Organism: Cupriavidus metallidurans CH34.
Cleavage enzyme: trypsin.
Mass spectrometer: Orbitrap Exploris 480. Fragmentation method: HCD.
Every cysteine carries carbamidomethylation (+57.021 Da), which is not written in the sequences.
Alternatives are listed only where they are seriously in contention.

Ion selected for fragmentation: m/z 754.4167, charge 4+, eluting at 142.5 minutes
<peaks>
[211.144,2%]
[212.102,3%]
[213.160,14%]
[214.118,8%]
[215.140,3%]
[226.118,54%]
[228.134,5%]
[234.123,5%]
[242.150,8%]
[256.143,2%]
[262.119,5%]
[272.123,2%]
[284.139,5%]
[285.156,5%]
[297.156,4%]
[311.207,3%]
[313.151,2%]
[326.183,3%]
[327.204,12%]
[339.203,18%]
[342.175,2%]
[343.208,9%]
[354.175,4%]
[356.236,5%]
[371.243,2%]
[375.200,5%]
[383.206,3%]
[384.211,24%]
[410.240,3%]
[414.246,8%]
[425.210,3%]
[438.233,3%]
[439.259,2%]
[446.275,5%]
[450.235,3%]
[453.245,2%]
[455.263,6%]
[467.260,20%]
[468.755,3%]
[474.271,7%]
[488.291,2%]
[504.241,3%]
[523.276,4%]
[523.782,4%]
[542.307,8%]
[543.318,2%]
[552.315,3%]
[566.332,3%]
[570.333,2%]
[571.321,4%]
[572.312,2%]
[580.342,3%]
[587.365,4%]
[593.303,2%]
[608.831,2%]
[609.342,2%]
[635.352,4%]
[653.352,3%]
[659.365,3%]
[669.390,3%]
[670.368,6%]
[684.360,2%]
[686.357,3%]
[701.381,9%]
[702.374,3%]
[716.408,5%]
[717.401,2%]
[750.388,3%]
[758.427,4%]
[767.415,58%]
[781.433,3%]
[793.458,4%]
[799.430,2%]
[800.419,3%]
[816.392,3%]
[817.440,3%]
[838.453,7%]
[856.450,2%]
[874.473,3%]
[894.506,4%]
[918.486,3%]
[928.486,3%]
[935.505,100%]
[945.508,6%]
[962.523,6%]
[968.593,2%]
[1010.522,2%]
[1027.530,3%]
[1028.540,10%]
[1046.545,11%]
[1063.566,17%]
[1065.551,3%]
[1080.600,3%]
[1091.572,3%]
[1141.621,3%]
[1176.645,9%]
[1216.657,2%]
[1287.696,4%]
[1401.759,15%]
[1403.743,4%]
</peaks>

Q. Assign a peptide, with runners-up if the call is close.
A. LVNFLETGATLGAVNLPQIQPAPQQAPAR - firm

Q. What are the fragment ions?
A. 935.51 = y9; 767.42 = y7; 226.12 = int(PQ); 384.21 = y7^2+; 467.26 = int(PQIQ); 339.20 = int(LPQ); 1063.57 = y10; 1401.76 = y13; 213.16 = b2; 327.20 = b3; 1046.55 = b10; 1028.54 = b10-H2O; 701.38 = y13^2+; 1176.65 = y11; 343.21 = y3; 542.31 = y5; 214.12 = int(VN); 414.25 = y4; 242.15 = int(QI); 838.45 = y8; 474.27 = b4; 670.37 = y6; 945.51 = b9; 228.13 = int(NL); 234.12 = int(NF-CO); 375.20 = int(NFL); 285.16 = int(AVN); 446.28 = a4; 262.12 = int(NF); 354.18 = int(PQQ); 635.35 = int(PQIQPA); 1287.70 = b13; 297.16 = int(QPA); 817.44 = b7; 215.14 = int(TL); 800.42 = b7-NH3; 326.18 = y3-NH3; 874.47 = b8; 410.24 = int(IQPA); 750.39 = y7-NH3; 504.24 = int(NFLE); 1141.62 = b11-H2O; 918.49 = y9-NH3; 928.49 = b9-NH3; 856.45 = b8-H2O; 1216.66 = b12; 342.18 = int(GAVN); 453.25 = int(NLPQ); 593.30 = int(PAPQQA); 211.14 = int(LP); 799.43 = b7-H2O; 570.33 = b5-NH3

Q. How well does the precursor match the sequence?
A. Since the calculated m/z is 754.4160, the error works out to +0.9 ppm.

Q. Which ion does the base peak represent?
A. At m/z 935.505 the ion is y9, which denotes the last 9 residues (PAPQQAPAR), charge 1+.